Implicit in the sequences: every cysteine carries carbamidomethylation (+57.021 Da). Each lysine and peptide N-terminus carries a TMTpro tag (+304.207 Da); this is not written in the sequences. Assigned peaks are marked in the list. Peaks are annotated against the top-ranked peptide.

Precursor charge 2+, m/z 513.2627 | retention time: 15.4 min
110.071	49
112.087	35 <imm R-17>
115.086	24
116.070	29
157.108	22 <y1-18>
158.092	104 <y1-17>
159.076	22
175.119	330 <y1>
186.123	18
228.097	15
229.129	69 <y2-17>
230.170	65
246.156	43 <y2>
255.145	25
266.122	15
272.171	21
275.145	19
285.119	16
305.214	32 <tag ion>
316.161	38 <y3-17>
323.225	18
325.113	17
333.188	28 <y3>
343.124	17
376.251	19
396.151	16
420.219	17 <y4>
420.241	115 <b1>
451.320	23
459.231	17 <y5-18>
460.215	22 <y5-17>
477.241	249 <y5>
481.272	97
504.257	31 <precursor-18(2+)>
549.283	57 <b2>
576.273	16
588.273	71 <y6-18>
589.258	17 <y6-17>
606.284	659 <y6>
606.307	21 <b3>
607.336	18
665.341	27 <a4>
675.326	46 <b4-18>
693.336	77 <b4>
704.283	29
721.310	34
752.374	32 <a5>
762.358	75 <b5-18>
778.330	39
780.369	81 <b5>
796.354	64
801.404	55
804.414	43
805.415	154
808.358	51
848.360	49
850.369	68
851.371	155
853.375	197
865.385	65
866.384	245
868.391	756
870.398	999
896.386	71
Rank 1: DEGSSAR (prob. 99%)
Modified residues: only the fixed ones
Molecular formula: C34[13C]7H69N11[15N]2O17
Theoretical neutral mass: 1024.5110 Da
Intensity explained: 39%
Backbone bonds with an ion: 6 of 6
Measured neutral mass: 1024.511 Da

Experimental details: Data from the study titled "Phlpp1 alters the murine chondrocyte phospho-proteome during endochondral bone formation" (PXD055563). The biological source of the sample is Mus musculus. The sample: material: chondrocytes; extract: total protein (unenriched); fraction: 04. Digested with trypsin. Spectrometer: Orbitrap Fusion Lumos.